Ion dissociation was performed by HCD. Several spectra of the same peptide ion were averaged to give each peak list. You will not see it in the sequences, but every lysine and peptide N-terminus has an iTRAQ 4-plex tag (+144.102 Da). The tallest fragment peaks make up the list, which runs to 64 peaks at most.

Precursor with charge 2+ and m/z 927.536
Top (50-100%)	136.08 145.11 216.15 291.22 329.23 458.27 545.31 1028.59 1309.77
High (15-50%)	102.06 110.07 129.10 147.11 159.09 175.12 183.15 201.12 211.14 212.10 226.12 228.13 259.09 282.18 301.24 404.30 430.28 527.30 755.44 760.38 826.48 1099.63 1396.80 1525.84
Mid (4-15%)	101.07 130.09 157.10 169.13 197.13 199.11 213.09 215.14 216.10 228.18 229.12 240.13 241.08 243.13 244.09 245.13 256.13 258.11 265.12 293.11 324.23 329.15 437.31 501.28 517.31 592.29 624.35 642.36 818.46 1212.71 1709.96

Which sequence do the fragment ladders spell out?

Precursor neutral mass is 1853.057 Da (m/z 927.536, charge state 2+).

Stepping through the y ions from the C-terminus, beginning from water plus a proton (19.018):
y1 175.12: +156.10 = R
y? 592.29: +417.17 = a stretch that the mass alone does not identify
y? 818.46: +226.17 = perhaps L/I + L/I
y? 1028.59: +210.13 = a gap consistent with L/I + P
y? 1099.63: +71.04 = A
y? 1212.71: +113.08 = L/I
y? 1309.77: +97.06 = P
y? 1396.80: +87.03 = S
y? 1525.84: +129.04 = E
Remaining mass between the last y ion and MH+: 328.22 = a gap consistent with A + L/I, after taking off the terminal +144.10

b series, read from the N-terminus, starting from a proton (1.007):
b1 216.15: +215.14 = A with the terminal +144.10
b2 329.23: +113.08 = L/I
b3 458.27: +129.04 = E
b4 545.31: +87.04 = S
b5 642.36: +97.05 = P
b6 755.44: +113.08 = L/I
b7 826.48: +71.04 = A

These steps get as far as ALESPLA[210.13][226.17][417.17]R, leaving the gaps open. L = Leu or Ile.

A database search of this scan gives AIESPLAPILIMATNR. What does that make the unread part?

210.13 Da is PI, whose residues add up to 210.137.
226.17 Da is LI, whose residues add up to 226.168.
417.17 Da is MATN, whose residues add up to 417.168.
Its calculated mass is 1853.057 Da, and the precursor gives 1853.057.

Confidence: firm
Explained peaks: 102.06: imm E | 145.11: intact tag | 175.12: y1 | 183.15: internal PL-CO | 211.14: internal PL | 215.14: internal IE-CO | 216.10: internal TN | 216.15: b1 | 243.13: internal IE | 245.13: internal IM | 282.18: internal PLA | 301.24: a2 | 324.23: internal PIL | 329.23: b2 | 430.28: a3 | 437.31: internal PILI | 458.27: b3 | 517.31: a4 | 527.30: b4-H2O | 545.31: b4 | 592.29: y5 | 624.35: b5-H2O | 642.36: b5 | 755.44: b6 | 818.46: y7 | 826.48: b7 | 1028.59: y9 | 1099.63: y10 | 1212.71: y11 | 1309.77: y12 | 1396.80: y13 | 1525.84: y14